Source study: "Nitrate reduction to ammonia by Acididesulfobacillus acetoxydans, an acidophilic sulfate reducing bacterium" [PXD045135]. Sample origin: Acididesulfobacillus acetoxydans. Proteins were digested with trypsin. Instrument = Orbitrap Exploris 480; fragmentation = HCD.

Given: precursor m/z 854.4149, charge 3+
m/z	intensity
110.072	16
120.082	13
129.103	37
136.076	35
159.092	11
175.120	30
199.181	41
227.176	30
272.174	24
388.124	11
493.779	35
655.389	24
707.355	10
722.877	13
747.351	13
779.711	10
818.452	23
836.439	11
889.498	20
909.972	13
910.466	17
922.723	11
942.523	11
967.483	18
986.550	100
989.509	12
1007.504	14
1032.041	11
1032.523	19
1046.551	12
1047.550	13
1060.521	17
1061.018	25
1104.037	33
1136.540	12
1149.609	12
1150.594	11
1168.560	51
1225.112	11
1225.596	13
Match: DGKPWYFLEEM(+15.99)YPAYGNLVPR
Match confidence: 99%
Lower-ranked matches: none found
Modified residues: oxidation on M11
Chemical formula: C121H169N27O33S
Intensity explained: 46%
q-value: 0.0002
From protein: succinate dehydrogenase (DEACI_2530, A0A8S0X5Q6)
Position in protein: 262-282
Residues whose order the peaks leave open: D1-Y6, F7-L8, E10-M11, G16-V19
Annotated peaks:
120.08 → F immonium
136.08 → Y immonium
159.09 → W immonium
175.12 → y1+
272.17 → y2+
493.78 → y9++
655.39 → y6+
707.36 → internal PWYFL
747.35 → b6+
818.45 → y7+
889.50 → y8+
986.55 → y9+
989.51 → b8-H2O+
1007.50 → b8+
1136.54 → b9+
1149.61 → y10+